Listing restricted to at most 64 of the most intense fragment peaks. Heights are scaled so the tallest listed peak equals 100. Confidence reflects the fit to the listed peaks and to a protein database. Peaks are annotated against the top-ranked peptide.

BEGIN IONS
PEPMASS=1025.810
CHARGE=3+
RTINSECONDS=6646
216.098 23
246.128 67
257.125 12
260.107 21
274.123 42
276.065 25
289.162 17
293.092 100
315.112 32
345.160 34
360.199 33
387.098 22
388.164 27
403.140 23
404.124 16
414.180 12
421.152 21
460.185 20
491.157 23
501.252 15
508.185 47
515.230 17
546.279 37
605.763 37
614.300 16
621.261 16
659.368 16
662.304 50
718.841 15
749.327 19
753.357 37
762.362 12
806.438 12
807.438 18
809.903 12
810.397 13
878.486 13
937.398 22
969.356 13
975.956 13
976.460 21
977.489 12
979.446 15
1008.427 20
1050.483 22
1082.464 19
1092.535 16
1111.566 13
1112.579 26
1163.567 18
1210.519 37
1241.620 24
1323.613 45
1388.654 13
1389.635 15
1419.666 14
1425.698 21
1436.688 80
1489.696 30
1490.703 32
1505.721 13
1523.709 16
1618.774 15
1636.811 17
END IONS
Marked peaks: 293.092 y2+ +NC(+57.02), 421.152 y3+ +Q, 508.185 y4+ +S, 621.261 y5+ +L, 749.327 y6+ +Q, 1008.427 y8+ +MQ, 274.123 b2+ +C(+57.02)L, 345.160 b3+ +A, 460.185 b4+ +D, 1082.464 b10+, 1210.519 b11+ +Q, 605.763 b11++, 1323.613 b12+ +L, 662.304 b12++, 1436.688 b13+ +I, 718.841 b13++, 1523.709 b14+ +S, 762.362 b14++, 1636.811 b15+ +L, 276.065 y2-NH3+, 403.140 y3-H2O+, 404.124 y3-NH3+, 491.157 y4-NH3+, 1419.666 b13-NH3+, 1505.721 b14-H2O+, 753.357 b14-H2O++, 809.903 b15-H2O++, 810.397 b15-NH3++, 975.956 b18-H2O++, 976.460 b18-NH3++, 246.128 a2+, 216.098 int SQ, 257.125 int QQ, 260.107 int MQ, 388.164 int MQQ, 501.252 int MQQL
Interpretation: C(+57.02)LADGADEHLQLISLC(+57.02)ATVMQQLSQNC(+57.02) (99%)
PTMs: carbamidomethylation on C1, carbamidomethylation on C16 and carbamidomethylation on C27
Intensity explained: 65%
Bond coverage: 15 of 26
Protein's organism: Homo sapiens
Precursor neutral mass: 3074.408 Da
Order taken from the database: C1-L2, G5-L10, C16-V19, M20-Q21, N26-C27

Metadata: Sample organism: Homo sapiens. The sample: treatment: SP1 motif DNA; method: label-free; reduction/alkylation: DTT and iodoacetamide. Fragmentation method: HCD.